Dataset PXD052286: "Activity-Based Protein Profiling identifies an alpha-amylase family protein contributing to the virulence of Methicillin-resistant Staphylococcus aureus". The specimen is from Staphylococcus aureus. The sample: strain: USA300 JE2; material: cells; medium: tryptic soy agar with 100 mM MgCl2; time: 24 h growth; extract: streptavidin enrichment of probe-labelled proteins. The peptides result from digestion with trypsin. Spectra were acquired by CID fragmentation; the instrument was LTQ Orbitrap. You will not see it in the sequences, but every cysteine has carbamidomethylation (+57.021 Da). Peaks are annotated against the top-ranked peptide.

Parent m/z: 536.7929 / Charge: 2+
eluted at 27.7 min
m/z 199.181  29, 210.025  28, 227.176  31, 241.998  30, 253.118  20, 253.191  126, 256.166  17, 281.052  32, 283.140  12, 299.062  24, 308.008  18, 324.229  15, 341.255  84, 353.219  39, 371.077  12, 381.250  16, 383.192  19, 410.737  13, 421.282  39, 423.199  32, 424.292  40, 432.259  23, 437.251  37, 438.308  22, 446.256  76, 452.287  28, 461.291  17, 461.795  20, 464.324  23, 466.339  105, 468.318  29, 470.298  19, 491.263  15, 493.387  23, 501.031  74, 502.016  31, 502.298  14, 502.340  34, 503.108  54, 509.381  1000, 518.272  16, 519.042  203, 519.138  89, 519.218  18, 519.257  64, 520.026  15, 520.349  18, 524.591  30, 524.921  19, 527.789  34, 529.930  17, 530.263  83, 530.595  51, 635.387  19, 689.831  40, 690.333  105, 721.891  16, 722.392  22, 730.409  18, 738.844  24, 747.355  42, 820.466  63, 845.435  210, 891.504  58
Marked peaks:
ion	m/z
y2	253.118
b6	635.387
b8	820.466
b8^2+	410.737
b9	891.504
b9^2+	446.256
b9-H2O^2+	437.251
parent-H2O^2+	527.789
Best candidate: IHGLITGQAY (15%); alternatively IHGLLTGQAY (15%)
The I/L forms fit the peaks equally well.
Precursor neutral mass: 1071.571 Da